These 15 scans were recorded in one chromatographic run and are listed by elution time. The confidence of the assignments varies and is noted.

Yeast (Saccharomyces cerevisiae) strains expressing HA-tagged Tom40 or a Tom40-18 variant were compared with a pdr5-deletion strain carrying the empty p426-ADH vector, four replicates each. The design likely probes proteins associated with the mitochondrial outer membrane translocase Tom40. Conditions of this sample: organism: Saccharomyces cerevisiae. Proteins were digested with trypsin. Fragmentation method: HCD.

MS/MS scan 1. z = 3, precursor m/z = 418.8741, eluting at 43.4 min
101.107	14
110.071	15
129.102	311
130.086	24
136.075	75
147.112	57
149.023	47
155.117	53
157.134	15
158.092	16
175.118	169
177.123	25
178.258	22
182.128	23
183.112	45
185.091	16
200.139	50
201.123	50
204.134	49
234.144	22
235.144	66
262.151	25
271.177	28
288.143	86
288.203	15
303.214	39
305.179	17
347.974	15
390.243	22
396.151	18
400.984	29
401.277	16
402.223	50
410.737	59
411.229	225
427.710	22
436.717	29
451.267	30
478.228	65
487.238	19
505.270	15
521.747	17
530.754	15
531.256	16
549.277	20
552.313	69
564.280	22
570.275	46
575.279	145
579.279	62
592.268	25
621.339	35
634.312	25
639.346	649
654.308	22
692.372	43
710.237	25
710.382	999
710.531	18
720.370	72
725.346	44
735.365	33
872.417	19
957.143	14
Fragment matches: y1 +R 175.118, y2 +K 303.214, y3 +S 390.243, y4 +D 505.270, y5 +E 634.312, y6 +T 735.365, y7 +H 872.417, y7^2+ 436.717, y8^2+ +T 487.238, y9^2+ +S 530.754, y10^2+ +P 579.279, y1-NH3 158.092, y7-H2O^2+ 427.710, y8-H2O^2+ 478.228, y9-H2O^2+ 521.747, y10-H2O^2+ 570.275, immonium K 101.107, immonium H 110.071, y9^2+ isotope 531.256
Match: PPSTHTEDSKR (confidence 0.90)
Precursor mass error: +0.4 ppm | Order not shown by the fragments: none

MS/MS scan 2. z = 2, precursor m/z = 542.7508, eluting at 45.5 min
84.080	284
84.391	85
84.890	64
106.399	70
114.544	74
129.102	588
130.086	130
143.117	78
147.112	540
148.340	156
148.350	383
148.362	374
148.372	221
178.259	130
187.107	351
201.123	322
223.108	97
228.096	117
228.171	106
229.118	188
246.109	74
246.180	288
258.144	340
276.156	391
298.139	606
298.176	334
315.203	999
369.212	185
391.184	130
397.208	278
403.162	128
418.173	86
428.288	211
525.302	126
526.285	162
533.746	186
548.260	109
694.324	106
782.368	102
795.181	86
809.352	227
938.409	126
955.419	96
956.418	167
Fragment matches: y1 +K 147.112, y2 +E 276.156, y3 +N[+0.9840] 391.184, y6 +DIY 782.368, y7 +C[+71.0371] 956.418, b3 +KC[+71.0371]D 418.173, b5 +IY 694.324, b6 +N[+0.9840] 809.352, b7 +E 938.409, y1-H2O 129.102, y1-NH3 130.086, y2-H2O 258.144, parent-H2O^2+ 533.746, internal C[+71.0371]DI 403.162, immonium K-NH3 84.080
Match: KC[+71.0371]DIYN[+0.9840]EK (confidence 0.80)

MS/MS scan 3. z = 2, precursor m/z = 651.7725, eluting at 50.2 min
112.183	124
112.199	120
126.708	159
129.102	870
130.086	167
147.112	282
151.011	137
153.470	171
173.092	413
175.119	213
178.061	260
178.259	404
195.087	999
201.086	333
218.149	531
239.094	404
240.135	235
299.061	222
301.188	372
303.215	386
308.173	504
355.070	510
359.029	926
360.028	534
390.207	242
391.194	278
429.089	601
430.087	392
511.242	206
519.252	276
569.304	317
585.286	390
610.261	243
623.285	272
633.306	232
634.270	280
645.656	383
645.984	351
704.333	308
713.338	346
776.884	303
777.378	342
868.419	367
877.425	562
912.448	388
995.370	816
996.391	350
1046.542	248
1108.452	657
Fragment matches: y1 +R 175.119, y3 +SE 391.194, y8 995.370, y9 +L 1108.452, b2 +GH 195.087, b3 +L 308.173, b6 +AED 623.285
Match: GHLAEDC[+71.0371]DSER (confidence 0.75)

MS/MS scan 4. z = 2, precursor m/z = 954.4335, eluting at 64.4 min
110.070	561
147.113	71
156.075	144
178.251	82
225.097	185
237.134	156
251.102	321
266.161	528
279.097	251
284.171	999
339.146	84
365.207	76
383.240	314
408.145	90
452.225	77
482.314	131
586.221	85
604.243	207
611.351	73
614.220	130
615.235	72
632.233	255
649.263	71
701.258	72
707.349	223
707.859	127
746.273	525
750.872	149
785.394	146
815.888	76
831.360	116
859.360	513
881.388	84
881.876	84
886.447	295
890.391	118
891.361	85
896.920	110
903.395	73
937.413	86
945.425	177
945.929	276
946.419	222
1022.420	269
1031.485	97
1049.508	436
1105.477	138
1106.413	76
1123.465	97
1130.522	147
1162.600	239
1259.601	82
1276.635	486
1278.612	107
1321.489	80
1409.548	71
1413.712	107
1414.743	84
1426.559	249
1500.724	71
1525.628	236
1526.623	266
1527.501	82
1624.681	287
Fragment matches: y1 +K 147.113, y2 +H 284.171, y3 +V 383.240, y4 +V 482.314, y5 +E 611.351, y6 +C[+71.0371] 785.394, y7 +T 886.447, y8 +Y 1049.508, y9 +L 1162.600, y10 +N 1276.635, y11 +H 1413.712, y11^2+ 707.349, y12 +S 1500.724, y12^2+ 750.872, y14^2+ +YE 896.920, b2 +DY 279.097, b3 +E 408.145, b5 +SH 632.233, b6 +N 746.273, b7 +L 859.360, b8 +Y 1022.420, b9 +T 1123.465, b10^2+ +C[+71.0371] 649.263, b11 +E 1426.559, b12 +V 1525.628, b13 +V 1624.681, b14^2+ +H 881.388, y2-H2O 266.161, y8-H2O 1031.485, y10-NH3 1259.601, b5-H2O 614.220, b11-NH3 1409.548, a2 251.102, a7 831.360, parent-H2O^2+ 945.425, parent-NH3^2+ 945.929, internal SH 225.097, internal VH 237.134, internal SHNL 452.225, immonium H 110.070, b12 isotope 1526.623
Match: DYESHNLYTC[+71.0371]EVVHK (confidence 0.90)

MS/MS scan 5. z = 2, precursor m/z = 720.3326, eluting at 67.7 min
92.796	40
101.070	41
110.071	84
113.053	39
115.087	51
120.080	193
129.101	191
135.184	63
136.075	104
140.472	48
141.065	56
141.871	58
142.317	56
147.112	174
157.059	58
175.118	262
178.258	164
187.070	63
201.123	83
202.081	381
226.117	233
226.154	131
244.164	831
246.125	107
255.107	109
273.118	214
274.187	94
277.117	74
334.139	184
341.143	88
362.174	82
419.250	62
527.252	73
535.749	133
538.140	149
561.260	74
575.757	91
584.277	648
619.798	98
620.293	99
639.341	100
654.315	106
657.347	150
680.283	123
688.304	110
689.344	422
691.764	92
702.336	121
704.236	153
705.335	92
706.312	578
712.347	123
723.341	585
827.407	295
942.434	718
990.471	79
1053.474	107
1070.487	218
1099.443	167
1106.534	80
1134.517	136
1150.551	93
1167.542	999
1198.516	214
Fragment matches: y1 +R 175.118, y5 639.341, y7 +GM 827.407, y8 +N(deam) 942.434, y9 +Q 1070.487, y9^2+ 535.749, y10 +P 1167.542, y10^2+ 584.277, y11^2+ +A 619.798, b2 +NS 202.081, b3 +A 273.118, y9-NH3 1053.474, y10-NH3^2+ 575.757, y12-H2O^2+ 654.315, b3-H2O 255.107, internal PQN(deam) 341.143, immonium Q 101.070, immonium Y 136.075
Match: NSAPQN(deam)GMSYTIR (confidence 0.99)
Precursor mass error: -0.3 ppm | Order not shown by the fragments: N1-S2, G7-M8, S9-I12

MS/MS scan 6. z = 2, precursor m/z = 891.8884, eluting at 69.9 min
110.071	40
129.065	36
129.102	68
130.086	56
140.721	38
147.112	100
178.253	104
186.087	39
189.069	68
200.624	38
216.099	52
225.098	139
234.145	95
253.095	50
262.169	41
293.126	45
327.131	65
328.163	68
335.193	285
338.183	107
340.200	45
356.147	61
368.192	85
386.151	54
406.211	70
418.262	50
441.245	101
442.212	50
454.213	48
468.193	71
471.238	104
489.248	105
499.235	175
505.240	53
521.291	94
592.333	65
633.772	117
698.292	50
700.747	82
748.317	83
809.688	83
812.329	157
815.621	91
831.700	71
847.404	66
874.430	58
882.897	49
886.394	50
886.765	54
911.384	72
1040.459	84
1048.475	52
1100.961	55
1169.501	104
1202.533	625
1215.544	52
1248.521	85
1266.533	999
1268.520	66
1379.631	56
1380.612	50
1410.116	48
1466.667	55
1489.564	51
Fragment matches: y1 +K 147.112, y3 +C[+71.0371]M[+15.9949] 468.193, y5 +ET 698.292, y6 +N 812.329, y7 +V 911.384, y8 +E 1040.459, y9 +E 1169.501, y10 +P 1266.533, y10^2+ 633.772, y11 +L 1379.631, y12 +S 1466.667, b2 +MG 189.069, y1-H2O 129.102, y1-NH3 130.086, y7-CH4SO 847.404, y10-CH4SO 1202.533, y10-H2O 1248.521, b5-H2O 386.151, b6-H2O 499.235, parent-H2O^2+ 882.897, internal GAG 186.087, internal AGS 216.099, internal PEE 356.147
Match: MGAGSLPEEVNETC[+71.0371]M[+15.9949]K (confidence 0.90)

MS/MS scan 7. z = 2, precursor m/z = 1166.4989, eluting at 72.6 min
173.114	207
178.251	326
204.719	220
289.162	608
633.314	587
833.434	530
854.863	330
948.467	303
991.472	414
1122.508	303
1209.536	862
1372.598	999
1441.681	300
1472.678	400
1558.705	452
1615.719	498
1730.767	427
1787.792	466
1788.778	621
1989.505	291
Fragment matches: y2 +NR 289.162, y5 +C[+71.0371]AV 633.314, y7 +SL 833.434, y8 +D 948.467, y9 +C[+71.0371] 1122.508, y10 +S 1209.536, y11 +Y 1372.598, y13 +SV 1558.705, y14 +G 1615.719, y15 +N[+0.9840] 1730.767, y16 +G 1787.792
Match: GAGGGSSAGN[+0.9840]GSVYSC[+71.0371]DSLC[+71.0371]AVNR (confidence 0.90)

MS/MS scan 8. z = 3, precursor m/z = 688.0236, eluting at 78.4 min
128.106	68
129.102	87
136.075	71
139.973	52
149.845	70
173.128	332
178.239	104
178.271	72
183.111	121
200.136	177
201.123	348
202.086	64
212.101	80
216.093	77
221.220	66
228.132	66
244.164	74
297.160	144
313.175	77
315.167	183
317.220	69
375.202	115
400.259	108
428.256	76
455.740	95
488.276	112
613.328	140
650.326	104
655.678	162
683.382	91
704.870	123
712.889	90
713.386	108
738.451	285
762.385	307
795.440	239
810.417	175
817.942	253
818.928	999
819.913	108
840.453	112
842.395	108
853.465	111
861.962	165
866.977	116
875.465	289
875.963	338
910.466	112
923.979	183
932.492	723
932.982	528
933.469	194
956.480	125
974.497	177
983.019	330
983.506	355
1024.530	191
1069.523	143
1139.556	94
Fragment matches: y3 +GIK 317.220, y8 762.385, y10 +GH 956.480, y14^2+ 712.889, y16^2+ +PI 817.942, y19^2+ +PES 974.497, b2 +NP 212.101, y1-H2O 129.102, y14^2+ isotope 713.386
Match: NPESPILNLQGHGSSVN(deam)GIK (confidence 0.70)

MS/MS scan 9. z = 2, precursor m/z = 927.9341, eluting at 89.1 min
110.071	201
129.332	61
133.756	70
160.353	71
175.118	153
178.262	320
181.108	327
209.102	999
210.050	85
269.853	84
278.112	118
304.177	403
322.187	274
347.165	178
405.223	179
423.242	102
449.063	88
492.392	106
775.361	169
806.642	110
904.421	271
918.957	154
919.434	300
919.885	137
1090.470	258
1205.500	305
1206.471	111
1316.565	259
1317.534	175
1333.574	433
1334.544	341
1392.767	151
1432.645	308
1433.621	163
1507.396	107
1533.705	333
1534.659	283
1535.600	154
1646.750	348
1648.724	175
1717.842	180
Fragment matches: none made
Match: none found

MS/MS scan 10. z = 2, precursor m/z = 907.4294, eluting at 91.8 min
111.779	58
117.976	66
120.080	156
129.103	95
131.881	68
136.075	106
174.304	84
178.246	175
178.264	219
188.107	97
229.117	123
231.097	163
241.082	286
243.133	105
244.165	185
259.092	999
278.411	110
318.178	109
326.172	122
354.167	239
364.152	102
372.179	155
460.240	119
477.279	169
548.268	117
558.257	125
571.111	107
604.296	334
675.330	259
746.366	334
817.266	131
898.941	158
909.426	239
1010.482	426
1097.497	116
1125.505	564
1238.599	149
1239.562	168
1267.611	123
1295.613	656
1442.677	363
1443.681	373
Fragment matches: y2 +PK 244.165, y4 +TS(fo) 460.240, y6 +GS 604.296, y7 +A 675.330, y8 +A 746.366, y9 +Y 909.426, y10 +T 1010.482, y11 +D 1125.505, y12 +L 1238.599, y13 +G 1295.613, y14 +F 1442.677, b2 +EE 259.092, b3 +I 372.179, y1-H2O 129.103, b2-H2O 241.082, b3-H2O 354.167, b5-H2O 558.257, a2 231.097, internal LD 229.117, internal EI 243.133, immonium F 120.080, immonium Y 136.075, y14 isotope 1443.681
Match: EEIFGLDTYAAGSTS(fo)PK (confidence 0.60) or EEIFGLDTYAAGST(fo)SPK (confidence 0.30)
These differ only in where the modification sits.

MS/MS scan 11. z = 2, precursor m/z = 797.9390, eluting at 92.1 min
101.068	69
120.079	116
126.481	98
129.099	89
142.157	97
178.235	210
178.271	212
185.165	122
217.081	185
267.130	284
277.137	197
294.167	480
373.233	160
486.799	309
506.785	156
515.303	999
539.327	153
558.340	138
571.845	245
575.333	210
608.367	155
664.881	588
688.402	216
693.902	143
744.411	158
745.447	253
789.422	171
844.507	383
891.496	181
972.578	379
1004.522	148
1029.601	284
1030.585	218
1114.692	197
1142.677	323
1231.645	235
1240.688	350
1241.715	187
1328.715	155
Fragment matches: y2 +TF 267.130, b2 +HR 294.167, b5 +PIA 575.333, b7 +LG 745.447, b7^2+ 373.233, b8 +V 844.507, b9 +Q 972.578, b9^2+ 486.799, b10 +G 1029.601, b10^2+ 515.303, b11 +L 1142.677, b11^2+ 571.845, b13^2+ +AD 664.881, b2-NH3 277.137, b10-NH3^2+ 506.785, a11 1114.692, parent-NH3^2+ 789.422, internal DT 217.081, immonium F 120.079
Match: HRPIALGVQGLADTF (confidence 0.99)
Precursor mass error: +0.5 ppm | Order not shown by the fragments: H1-R2, P3-A5, L6-G7, A12-D13, T14-F15

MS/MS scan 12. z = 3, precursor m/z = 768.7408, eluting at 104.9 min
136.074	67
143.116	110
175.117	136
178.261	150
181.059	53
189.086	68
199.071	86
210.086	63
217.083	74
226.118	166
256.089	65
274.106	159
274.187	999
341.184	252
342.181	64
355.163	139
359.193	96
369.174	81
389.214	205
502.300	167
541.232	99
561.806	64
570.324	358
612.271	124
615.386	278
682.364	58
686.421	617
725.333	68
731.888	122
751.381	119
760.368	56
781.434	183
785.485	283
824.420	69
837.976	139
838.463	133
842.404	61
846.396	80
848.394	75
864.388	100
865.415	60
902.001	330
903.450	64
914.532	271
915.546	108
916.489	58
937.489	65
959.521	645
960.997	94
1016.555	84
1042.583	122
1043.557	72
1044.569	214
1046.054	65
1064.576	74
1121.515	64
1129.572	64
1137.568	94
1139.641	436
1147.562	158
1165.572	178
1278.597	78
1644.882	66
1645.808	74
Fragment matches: none made
Match: no reliable match

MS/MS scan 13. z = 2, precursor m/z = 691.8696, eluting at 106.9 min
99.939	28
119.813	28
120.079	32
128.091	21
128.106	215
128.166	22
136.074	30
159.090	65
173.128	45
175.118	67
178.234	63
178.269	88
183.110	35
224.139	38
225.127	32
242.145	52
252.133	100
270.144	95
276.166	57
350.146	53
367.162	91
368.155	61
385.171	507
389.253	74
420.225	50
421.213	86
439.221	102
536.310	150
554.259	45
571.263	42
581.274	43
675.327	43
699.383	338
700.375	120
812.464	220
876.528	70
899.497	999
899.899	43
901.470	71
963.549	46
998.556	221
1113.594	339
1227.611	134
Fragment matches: y1 +R 175.118, y2 +T 276.166, y3 +L 389.253, y4 +F 536.310, y5 +Y 699.383, y6 +L 812.464, y7 +S 899.497, y8 +V 998.556, y9 +D 1113.594, b2 +(ac)-LN 270.144, b3 +D 385.171, b5 +VS 571.263, b2-H2O 252.133, b3-H2O 367.162, a1 128.106, a2 242.145, immonium F 120.079, immonium Y 136.074
Match: (ac)-LNDVSLYFLTR (confidence 0.85)
Precursor mass error: +0.3 ppm | Order not shown by the fragments: L1-N2

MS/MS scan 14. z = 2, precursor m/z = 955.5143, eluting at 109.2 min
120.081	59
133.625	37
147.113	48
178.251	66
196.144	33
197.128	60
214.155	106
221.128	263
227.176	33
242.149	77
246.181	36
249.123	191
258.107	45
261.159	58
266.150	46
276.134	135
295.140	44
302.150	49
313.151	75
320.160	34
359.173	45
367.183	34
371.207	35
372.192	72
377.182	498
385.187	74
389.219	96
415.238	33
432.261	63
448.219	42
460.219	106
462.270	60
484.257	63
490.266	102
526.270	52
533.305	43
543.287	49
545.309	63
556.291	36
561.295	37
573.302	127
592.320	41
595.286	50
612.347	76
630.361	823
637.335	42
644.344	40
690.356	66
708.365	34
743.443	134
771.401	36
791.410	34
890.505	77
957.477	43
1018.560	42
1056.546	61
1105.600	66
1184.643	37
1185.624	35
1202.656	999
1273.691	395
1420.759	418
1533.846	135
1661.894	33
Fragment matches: y1 +K 147.113, y2 +V 246.181, y3 +W 432.261, y4 +T 533.305, y5 +P 630.361, y6 +L 743.443, y7 +F 890.505, y8 +Q 1018.560, y9 +S 1105.600, y10 +P 1202.656, y11 +A 1273.691, y12 +F 1420.759, y13 +I 1533.846, y14 +Q 1661.894, b2 +TF 249.123, b3 +Q 377.182, b4 +I 490.266, b5 +F 637.335, b6 +A 708.365, y3-NH3 415.238, y5-H2O 612.347, y10-H2O 1184.643, y10-NH3 1185.624, b3-H2O 359.173, b6-H2O 690.356, a2 221.128, a4 462.270, internal QI-CO 214.155, internal QI 242.149, internal IF 261.159, internal FQ 276.134, internal PSQ-H2O 295.140, internal PSQ 313.151, internal PTW 385.187, internal FQI 389.219, internal PSQF 460.219, internal PTWV 484.257, internal PSQFL 573.302, immonium F 120.081
Match: TFQIFAPSQFLPTWVK (confidence 0.50) or TFQLFAPSQFLPTWVK (confidence 0.50)
Mass alone cannot separate the I and L versions.

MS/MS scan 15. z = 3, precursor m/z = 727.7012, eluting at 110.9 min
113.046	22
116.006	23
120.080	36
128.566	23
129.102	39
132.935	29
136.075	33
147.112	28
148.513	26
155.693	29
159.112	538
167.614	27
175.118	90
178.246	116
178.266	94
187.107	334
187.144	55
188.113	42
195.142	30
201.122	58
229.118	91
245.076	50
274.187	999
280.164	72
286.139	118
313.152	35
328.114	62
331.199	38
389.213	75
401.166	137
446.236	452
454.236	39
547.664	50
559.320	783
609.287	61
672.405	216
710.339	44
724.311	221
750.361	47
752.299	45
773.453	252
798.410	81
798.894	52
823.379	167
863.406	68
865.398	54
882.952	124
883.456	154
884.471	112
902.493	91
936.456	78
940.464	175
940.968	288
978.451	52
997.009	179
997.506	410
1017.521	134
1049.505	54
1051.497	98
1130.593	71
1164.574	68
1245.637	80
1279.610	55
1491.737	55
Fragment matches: y1 +R 175.118, y2 +V 274.187, y3 +D 389.213, y4 +G 446.236, y5 +L 559.320, y5^2+ 280.164, y6 +I 672.405, y7 +T 773.453, y8 +E 902.493, y9 +D 1017.521, y10 +L 1130.593, y11 +D 1245.637, y14^2+ +D(al)VL 798.894, b2 +SV 187.107, b7 724.311, b8 +V 823.379, b9 +L 936.456, b10 +D 1051.497, b11 +L 1164.574, b12 +D 1279.610, b5-H2O 454.236, a2 159.112, internal ID-CO 201.122, internal ID 229.118, internal DE 245.076, internal IDG 286.139, b2 isotope 188.113
Match: SVIDGLDVLDLDETILGDVR plus an aluminium ion in place of three protons (+23.958 Da), site not determined (confidence 0.90)